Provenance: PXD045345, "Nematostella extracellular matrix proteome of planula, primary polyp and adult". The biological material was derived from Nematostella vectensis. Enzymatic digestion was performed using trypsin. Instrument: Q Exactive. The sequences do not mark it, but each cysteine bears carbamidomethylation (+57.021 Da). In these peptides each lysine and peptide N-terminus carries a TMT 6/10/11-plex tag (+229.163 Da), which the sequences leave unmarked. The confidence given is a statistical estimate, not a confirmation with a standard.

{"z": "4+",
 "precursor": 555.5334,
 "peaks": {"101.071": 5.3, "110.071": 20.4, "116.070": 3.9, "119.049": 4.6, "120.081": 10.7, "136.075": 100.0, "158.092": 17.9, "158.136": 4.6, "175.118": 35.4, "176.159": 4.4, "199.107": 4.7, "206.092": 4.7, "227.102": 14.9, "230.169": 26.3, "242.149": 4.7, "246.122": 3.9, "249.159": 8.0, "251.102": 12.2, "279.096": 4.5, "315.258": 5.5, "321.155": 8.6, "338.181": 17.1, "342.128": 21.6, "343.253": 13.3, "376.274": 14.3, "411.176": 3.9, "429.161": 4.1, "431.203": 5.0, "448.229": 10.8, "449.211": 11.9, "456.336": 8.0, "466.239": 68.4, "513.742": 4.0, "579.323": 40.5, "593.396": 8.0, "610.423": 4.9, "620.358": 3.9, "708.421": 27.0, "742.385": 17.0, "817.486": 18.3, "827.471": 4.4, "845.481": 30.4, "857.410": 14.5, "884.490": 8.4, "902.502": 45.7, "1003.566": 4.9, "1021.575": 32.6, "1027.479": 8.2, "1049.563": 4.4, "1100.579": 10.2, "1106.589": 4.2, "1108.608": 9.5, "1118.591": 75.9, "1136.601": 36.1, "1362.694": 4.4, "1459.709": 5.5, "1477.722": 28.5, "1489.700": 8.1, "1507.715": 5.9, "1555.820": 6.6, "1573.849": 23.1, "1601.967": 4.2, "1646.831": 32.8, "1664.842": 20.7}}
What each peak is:
- 175.118: y1 +R
- 338.181: y2 +Y
- 466.239: y3 +Q
- 579.323: y4 +I
- 742.385: y5 +Y
- 857.410: y6 +D
- 343.253: b1 +I
- 456.336: b2 +I
- 593.396: b3 +H
- 708.421: b4 +D
- 845.481: b5 +H
- 902.502: b6 +G
- 1049.563: b7 +F
- 1136.601: b8 +S
- 1362.694: b10 +PE
- 1477.722: b11 +D
- 158.092: y1-NH3
- 321.155: y2-NH3
- 448.229: y3-H2O
- 449.211: y3-NH3
- 827.471: b5-H2O
- 884.490: b6-H2O
- 1118.591: b8-H2O
- 1459.709: b11-H2O
- 315.258: a1
- 817.486: a5
- 1021.575: a7
- 1108.608: a8
- 199.107: int. PE-CO
- 227.102: int. PE
- 242.149: int. IQ
- 251.102: int. DY-CO
- 279.096: int. DY
- 342.128: int. PED
- 429.161: int. SPED
- 101.071: imm Q
- 110.071: imm H
- 120.081: imm F
- 136.075: imm Y
- 230.169: cleaved tag
Best match: IIHDHGFSPEDYIQYR (99%)
Mods: only the fixed ones | Formula: C99[13C]4H148N25[15N]O29 | Calculated mass: 2218.1010 Da | Bonds covered: 14 of 15 | Precursor neutral mass: 2218.104 Da